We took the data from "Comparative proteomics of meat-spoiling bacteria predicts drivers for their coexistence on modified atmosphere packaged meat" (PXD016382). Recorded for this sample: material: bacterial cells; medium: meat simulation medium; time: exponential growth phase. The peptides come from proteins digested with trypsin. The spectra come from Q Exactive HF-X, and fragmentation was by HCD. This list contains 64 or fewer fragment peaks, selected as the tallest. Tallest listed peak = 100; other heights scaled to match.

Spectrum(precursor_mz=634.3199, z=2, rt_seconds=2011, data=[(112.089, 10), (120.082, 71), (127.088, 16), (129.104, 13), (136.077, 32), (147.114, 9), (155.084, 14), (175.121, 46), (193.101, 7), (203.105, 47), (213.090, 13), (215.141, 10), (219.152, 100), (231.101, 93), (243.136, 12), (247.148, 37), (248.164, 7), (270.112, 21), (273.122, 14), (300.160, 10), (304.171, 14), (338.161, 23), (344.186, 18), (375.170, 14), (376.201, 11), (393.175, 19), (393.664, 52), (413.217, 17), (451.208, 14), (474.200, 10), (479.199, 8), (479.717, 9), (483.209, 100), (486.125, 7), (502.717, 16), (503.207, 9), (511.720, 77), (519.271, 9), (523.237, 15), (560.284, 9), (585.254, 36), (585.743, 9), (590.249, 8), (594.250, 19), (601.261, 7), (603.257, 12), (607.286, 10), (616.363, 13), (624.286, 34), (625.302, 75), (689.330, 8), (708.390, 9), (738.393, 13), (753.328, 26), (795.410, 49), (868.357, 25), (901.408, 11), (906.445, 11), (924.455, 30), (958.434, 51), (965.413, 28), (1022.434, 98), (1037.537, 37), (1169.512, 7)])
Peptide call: TELEGLPDHEK 0.99
Mods: none; Formula: C54H86N14O21; Calculated mass: 1266.6092 Da; Matched intensity: 27%; Backbone bonds with an ion: 7 of 10; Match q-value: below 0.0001; Measured neutral mass: 1266.625 Da; Order not fixed by the main ion series: T1-E2, P7-D8, H9-E10
Assignments: 147.11 (y1+); 413.22 (y3+); 625.30 (y5+); 738.39 (y6+); 795.41 (y7+); 924.46 (y8+); 1037.54 (y9+); 519.27 (y9++); 231.10 (b2+); 344.19 (b3+); 129.10 (y1-H2O+); 607.29 (y5-H2O+); 906.45 (y8-H2O+); 213.09 (b2-H2O+); 203.11 (a2+); 300.16 (internal-LEG)
Probably co-isolated: VFGPDETM[+15.9949]SNR, charge 2, m/z 634.79; its peaks: 175.12 (y1+); 247.15 (b2+); 304.17 (b3+); 376.20 (y3+); 523.24 (y4+); 624.29 (y5+); 753.33 (y6+); 868.36 (y7+); 965.41 (y8+); 1022.43 (y9+); 1169.51 (y10+)